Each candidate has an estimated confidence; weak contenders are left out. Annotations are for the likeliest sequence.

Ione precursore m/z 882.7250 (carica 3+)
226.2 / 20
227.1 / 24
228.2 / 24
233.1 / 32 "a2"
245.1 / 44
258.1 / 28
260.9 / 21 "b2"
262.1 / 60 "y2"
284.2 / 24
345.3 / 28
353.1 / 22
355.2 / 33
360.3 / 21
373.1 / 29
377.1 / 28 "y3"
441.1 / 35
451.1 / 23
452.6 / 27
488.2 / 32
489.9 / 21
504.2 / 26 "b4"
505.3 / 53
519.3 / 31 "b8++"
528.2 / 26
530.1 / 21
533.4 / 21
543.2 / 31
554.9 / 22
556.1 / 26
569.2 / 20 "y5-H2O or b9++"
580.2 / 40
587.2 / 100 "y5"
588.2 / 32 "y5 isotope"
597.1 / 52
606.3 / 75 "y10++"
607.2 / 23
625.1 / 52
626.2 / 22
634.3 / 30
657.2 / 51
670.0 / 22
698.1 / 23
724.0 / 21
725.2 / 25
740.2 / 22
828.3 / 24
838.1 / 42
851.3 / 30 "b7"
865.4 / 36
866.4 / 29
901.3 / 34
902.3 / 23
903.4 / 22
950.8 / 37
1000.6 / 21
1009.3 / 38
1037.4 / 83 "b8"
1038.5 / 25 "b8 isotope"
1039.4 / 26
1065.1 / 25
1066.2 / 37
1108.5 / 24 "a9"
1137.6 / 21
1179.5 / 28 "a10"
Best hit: MESRPYSWVALDPDC(cam)DHPLDDK, probability 99%
Calculated monoisotopic mass: 2645.1526 Da
Intensity explained: 30%
Cleavages seen: 8 of 21
Neutral mass: 2645.153 Da
Residues the ladder does not order: M1-E2, S3-R4, P5-S7, V9-D12, P13-H17, P18-L19, D21-K22

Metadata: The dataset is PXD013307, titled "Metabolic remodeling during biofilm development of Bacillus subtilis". Source species: Bacillus subtilis subsp. subtilis NCIB 3610 = ATCC 6051 = DSM 10. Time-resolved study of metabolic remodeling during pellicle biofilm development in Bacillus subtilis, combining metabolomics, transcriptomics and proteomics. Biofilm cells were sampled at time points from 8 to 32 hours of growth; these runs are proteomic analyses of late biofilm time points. Recorded for this sample: strain: NCIB 3610; material: pellicle biofilm cells; time: 28 h. Digestion enzyme: trypsin. Note that fragmentation was by HCD. MS2 resolution: low (0.5 m/z tolerance).